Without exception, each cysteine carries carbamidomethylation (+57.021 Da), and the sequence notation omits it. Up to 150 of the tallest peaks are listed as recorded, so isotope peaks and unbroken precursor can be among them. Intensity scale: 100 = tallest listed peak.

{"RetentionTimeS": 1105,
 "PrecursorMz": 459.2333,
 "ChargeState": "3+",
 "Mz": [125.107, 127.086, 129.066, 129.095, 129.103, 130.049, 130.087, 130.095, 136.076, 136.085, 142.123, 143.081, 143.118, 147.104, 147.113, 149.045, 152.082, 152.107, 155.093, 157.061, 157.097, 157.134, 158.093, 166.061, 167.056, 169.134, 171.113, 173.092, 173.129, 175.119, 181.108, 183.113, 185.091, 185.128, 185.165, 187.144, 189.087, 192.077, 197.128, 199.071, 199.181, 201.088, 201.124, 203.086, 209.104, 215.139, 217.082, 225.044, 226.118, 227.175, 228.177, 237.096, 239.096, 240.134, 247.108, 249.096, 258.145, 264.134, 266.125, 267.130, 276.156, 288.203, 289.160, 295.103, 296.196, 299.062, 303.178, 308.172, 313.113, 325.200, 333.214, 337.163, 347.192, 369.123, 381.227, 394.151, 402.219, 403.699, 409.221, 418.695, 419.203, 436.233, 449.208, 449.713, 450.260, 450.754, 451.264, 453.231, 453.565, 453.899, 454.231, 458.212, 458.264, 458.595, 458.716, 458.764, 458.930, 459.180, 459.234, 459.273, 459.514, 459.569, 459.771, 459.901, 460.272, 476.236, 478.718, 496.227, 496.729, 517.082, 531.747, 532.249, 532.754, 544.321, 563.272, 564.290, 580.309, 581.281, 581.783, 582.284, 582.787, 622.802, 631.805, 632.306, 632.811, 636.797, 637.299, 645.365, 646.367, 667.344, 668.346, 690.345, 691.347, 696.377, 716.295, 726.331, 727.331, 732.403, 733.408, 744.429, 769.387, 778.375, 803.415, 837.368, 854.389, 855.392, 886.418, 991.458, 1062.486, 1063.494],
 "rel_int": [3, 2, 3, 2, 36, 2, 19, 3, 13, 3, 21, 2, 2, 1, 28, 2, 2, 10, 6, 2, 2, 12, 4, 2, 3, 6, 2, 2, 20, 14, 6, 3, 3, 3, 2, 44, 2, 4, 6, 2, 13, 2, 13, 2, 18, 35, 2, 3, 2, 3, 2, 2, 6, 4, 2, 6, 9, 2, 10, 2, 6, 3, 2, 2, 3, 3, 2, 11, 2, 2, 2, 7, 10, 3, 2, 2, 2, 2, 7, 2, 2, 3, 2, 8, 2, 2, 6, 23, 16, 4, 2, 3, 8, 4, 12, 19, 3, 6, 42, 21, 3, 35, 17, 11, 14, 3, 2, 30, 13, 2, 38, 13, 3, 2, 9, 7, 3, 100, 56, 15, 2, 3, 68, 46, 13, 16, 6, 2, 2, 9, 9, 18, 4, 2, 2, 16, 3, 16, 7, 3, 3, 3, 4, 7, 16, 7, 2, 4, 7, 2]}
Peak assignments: 147.113 y1, 276.156 y2, 347.192 y3, 476.236 y4, 563.272 y5, 726.331 y6, 854.389 y7, 496.227 y8 2+, 1062.486 y9, 531.747 y9 2+, 581.281 y10 2+, 631.805 y11 2+, 215.139 b2, 129.103 y1-H2O, 130.087 y1-NH3, 258.145 y2-H2O, 837.368 y7-NH3, 418.695 y7-H2O 2+, 622.802 y11-H2O 2+, 197.128 b2-H2O, 296.196 b3-H2O, 187.144 a2, 453.231 precursor-H2O 3+, 459.234 precursor 3+, 143.118 internal VA-CO, 171.113 internal VA, 173.092 internal EA-CO, 173.129 internal TV-CO, 181.108 internal AH-CO, 183.113 internal TV-H2O, 189.087 internal SE-CO, 199.071 internal SE-H2O, 201.088 internal EA, 201.124 internal TV, 209.104 internal AH, 217.082 internal SE, 266.125 internal HQ, 308.172 internal VAH, 337.163 internal AHQ, 409.221 internal TVAH, 436.233 internal VAHQ, 136.076 imm. Y, 267.130 internal HQ M+1, 453.565 precursor-H2O 3+ M+1, 453.899 precursor-H2O 3+ M+2, 454.231 precursor-H2O 3+ M+3, 459.569 precursor 3+ M+1, 459.901 precursor 3+ M+2, 496.729 y8 2+ M+1, 532.249 y9 2+ M+1, 532.754 y9 2+ M+2, 581.783 y10 2+ M+1, 582.284 y10 2+ M+2, 582.787 y10 2+ M+3, 632.306 y11 2+ M+1, 632.811 y11 2+ M+2, 727.331 y6 M+1, 855.392 y7 M+1, 1063.494 y9 M+1
Proposed peptide: LTVAHQYSEAEK
Match confidence: 99%
Lower-ranked matches: none
Modified residues: none
Chemical formula: C60H94N16O21
Error: +0.1 ppm
Share of listed intensity explained: 68%
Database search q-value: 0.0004
Organism: Dictyostelium discoideum
Residues the ladder does not order: none

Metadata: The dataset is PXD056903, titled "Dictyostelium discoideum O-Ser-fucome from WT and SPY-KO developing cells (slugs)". The sample was obtained from Dictyostelium discoideum. Sample conditions: strain: AX3; genotype: wild type; treatment: immunoprecipitation with anti-O-Ser-fucose antibody; extract: anti-FOS immunoprecipitate. Proteolysis was carried out with trypsin. Note that the data were acquired on Q Exactive Plus with HCD fragmentation.